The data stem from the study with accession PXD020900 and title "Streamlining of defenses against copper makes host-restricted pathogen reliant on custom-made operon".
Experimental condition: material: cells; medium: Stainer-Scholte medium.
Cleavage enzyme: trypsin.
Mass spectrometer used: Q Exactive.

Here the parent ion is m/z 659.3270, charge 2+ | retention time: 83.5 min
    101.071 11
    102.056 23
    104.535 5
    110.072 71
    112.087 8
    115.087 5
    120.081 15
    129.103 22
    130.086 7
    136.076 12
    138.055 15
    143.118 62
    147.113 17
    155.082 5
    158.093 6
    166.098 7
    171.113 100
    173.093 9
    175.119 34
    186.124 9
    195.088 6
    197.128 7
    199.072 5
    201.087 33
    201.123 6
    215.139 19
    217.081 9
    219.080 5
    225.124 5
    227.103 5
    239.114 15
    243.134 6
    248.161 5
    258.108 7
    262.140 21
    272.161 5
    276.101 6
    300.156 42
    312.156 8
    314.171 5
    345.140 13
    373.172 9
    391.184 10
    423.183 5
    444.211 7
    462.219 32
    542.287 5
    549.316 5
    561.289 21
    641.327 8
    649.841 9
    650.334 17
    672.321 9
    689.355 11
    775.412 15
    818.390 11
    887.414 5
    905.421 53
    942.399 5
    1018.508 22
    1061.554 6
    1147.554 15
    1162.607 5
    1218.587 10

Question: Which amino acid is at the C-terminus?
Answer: Lysine, K.

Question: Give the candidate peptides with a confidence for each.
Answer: VAELSEQVAEDK, 99%

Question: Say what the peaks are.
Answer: 171.113 = b2, 143.118 = a2, 905.421 = y8, 300.156 = b3, 201.087 = int(AE), 462.219 = y4, 102.056 = imm. E, 1018.508 = y9, 129.103 = y1-H2O, 561.289 = y5, 262.140 = y2, 215.139 = int(EL-CO), 147.113 = y1, 1147.554 = y10, 345.140 = int(SEQ), 101.071 = imm. Q, 818.390 = y7, 1218.587 = y11, 391.184 = y3, 173.093 = int(AE-CO), 217.081 = int(SE), 672.321 = y6-NH3, 373.172 = y3-H2O, 130.086 = y1-NH3, 258.108 = int(EQ), 444.211 = y4-H2O, 243.134 = int(EL), 201.123 = int(LS), 887.414 = y8-H2O, 272.161 = a3, 199.072 = int(SE-H2O), 314.171 = int(AEL), 225.124 = int(EL-H2O)

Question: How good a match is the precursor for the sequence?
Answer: Since the calculated m/z is 659.3303, the error works out to -5.0 ppm.

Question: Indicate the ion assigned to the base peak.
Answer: m/z 171.113 represents b2, namely the first 2 residues (VA), charge 1+.

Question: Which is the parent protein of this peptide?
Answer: Glutamine--fructose-6-phosphate aminotransferase [isomerizing] (glmS, Q7WE36), residues 51 to 62.